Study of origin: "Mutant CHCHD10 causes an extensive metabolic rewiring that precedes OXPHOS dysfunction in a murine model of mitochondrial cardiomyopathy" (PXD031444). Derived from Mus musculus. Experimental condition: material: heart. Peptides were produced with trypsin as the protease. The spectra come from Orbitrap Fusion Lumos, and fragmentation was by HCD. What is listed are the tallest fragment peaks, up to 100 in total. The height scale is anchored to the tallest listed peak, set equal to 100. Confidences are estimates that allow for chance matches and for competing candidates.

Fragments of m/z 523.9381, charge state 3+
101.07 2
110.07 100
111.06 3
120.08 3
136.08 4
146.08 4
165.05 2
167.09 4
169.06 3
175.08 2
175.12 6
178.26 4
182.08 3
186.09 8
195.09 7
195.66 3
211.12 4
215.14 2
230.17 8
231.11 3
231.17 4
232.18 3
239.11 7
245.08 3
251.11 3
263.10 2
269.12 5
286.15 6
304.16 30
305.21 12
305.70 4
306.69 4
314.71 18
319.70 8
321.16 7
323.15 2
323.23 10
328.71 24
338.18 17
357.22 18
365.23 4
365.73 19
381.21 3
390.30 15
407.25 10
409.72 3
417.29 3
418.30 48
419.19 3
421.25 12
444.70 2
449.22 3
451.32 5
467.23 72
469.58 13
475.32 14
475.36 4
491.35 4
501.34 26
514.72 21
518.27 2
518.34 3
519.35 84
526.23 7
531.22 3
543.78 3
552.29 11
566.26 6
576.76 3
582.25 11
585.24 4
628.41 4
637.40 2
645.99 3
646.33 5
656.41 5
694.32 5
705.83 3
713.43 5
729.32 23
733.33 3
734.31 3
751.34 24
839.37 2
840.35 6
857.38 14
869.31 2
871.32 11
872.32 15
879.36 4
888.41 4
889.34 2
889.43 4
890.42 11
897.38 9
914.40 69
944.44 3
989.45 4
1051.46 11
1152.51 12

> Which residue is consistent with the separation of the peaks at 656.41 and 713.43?
A gap of 57.02 fits glycine (G), residue mass 57.02.

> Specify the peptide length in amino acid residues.
Its length is 10 residues.

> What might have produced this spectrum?
1. [TMTpro]-ITHGQFDERY - very high

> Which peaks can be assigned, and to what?
182.08: y(1) +Y
338.18: y(2) +R
467.23: y(3) +E
582.25: y(4) +D
729.32: y(5) +F
857.38: y(6) +Q
914.40: y(7) +G
1051.46: y(8) +H
526.23: y(8)++
1152.51: y(9) +T
576.76: y(9)++
418.30: b(1) +[TMTpro]-I
519.35: b(2) +T
656.41: b(3) +H
328.71: b(3)++
713.43: b(4) +G
357.22: b(4)++
421.25: b(5)++ +Q
552.29: b(7)++ +FD
321.16: y(2)-NH3
449.22: y(3)-H2O
839.37: y(6)-H2O
840.35: y(6)-NH3
897.38: y(7)-NH3
501.34: b(2)-H2O
319.70: b(3)-H2O++
543.78: b(7)-NH3++
390.30: a(1)
491.35: a(2)
628.41: a(3)
518.27: prec-NH3+++
167.09: HG-CO internal
186.09: GQ internal
195.09: HG internal
211.12: TH-CO internal
239.11: TH internal
245.08: DE internal
263.10: FD internal
286.15: ER internal
323.15: HGQ internal
101.07: imm. Q
110.07: imm. H
120.08: imm. F
136.08: imm. Y
305.21: intact tag

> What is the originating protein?
Creatine kinase S-type, mitochondrial (Ckmt2, Q6P8J7), residues 150 to 159.

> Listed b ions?
b1, b2, b3, b4, b5 and b7.